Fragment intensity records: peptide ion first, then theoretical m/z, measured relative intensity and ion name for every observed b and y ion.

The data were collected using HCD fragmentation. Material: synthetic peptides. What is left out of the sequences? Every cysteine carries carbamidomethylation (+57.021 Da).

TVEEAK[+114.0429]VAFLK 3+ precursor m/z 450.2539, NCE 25
577.371 <100> [y5]
201.123 <97> [b2]
478.302 <91> [y4]
574.819 <80> [y9++]
147.113 <39> [y1]
407.265 <39> [y3]
260.197 <31> [y2]
445.777 <29> [y7++]
624.353 <28> [y10++]
890.546 <21> [y7]
410.258 <18> [y6++]
819.509 <16> [y6]
459.209 <9> [b4]
510.298 <9> [y8++]
530.246 <9> [b5]
871.452 <9> [b7]
330.166 <8> [b3]
772.384 <8> [b6]
1019.588 <7> [y8]
386.695 <6> [b6++]
289.189 <3> [y5++]
436.230 <3> [b7++]
239.655 <2> [y4++]

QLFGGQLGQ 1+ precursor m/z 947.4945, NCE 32
503.261 <100> [b5]
242.150 <65> [b2]
631.320 <36> [b6]
317.182 <33> [y3]
389.218 <32> [b3]
147.076 <26> [y1]
204.098 <20> [y2]
744.404 <16> [b7]

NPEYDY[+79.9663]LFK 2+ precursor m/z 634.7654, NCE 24
577.744 <100> [y8++]
928.385 <35> [y6]
765.322 <16> [y5]
212.103 <15> [b2]
341.146 <12> [b3]
650.295 <11> [y4]
1057.428 <10> [y7]
147.113 <9> [y1]
294.181 <8> [y2]
407.265 <4> [y3]
504.209 <3> [b4]
529.218 <3> [y7++]
975.350 <3> [b7]
619.236 <2> [b5]
1122.418 <2> [b8]
1154.481 <2> [y8]
862.266 <1> [b6]

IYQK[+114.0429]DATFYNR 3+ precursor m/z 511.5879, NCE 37
599.294 <100> [y4]
452.225 <89> [y3]
700.341 <56> [y5]
886.405 <54> [y7]
175.119 <48> [y1]
771.378 <38> [y6]
289.162 <28> [y2]
1128.543 <18> [y8]
277.155 <9> [b2]

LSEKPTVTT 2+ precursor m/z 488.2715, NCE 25
755.430 <100> [b7]
221.113 <68> [y2]
856.477 <57> [b8]
120.066 <49> [y1]
862.452 <43> [y8]
775.420 <34> [y7]
201.123 <27> [b2]
428.742 <23> [b8++]
656.361 <14> [b6]
518.282 <9> [y5]
646.377 <7> [y6]
458.261 <5> [b4]
378.219 <4> [b7++]
555.314 <4> [b5]
330.166 <3> [b3]

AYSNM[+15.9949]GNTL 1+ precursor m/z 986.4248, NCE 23
752.324 <100> [y7]
855.330 <90> [b8]
583.218 <63> [b5]
754.282 <59> [b7]
665.292 <44> [y6]
551.249 <40> [y5]
640.240 <19> [b6]
915.388 <7> [y8]
436.183 <2> [b4]

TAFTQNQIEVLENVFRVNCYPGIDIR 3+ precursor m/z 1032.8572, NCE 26
1097.060 <100> [y18++]
1032.538 <87> [y17++]
1274.652 <81> [y21++]
1153.602 <80> [y19++]
288.203 <61> [y2]
983.004 <44> [y16++]
1389.206 <40> [y23++]
1217.631 <39> [y20++]
1338.682 <37> [y22++]
926.462 <33> [y15++]
173.092 <22> [b2]
320.160 <19> [b3]
861.941 <19> [y14++]
421.208 <15> [b4]
670.388 <15> [y6]
1462.740 <10> [y24++]
663.310 <9> [b6]
755.385 <9> [y12++]
791.368 <9> [b7]
681.851 <8> [y11++]
1107.525 <8> [y9]
549.267 <7> [b5]
175.119 <6> [y1]
904.452 <6> [b8]
993.482 <6> [y8]
804.919 <4> [y13++]
833.452 <4> [y7]
1206.594 <4> [y10]
1132.563 <3> [b10]
403.230 <2> [y3]
1214.092 <2> [b20++]
1245.647 <1> [b11]

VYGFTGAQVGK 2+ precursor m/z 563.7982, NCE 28
864.457 <100> [y9]
660.367 <31> [y7]
263.139 <20> [b2]
1027.521 <17> [y10]
559.320 <16> [y6]
320.160 <14> [b3]
807.436 <12> [y8]
514.264 <7> [y10++]
204.134 <6> [y2]
303.203 <4> [y3]
431.261 <3> [y4]
404.222 <2> [y8++]
147.113 <1> [y1]
502.298 <1> [y5]
824.394 <1> [b8]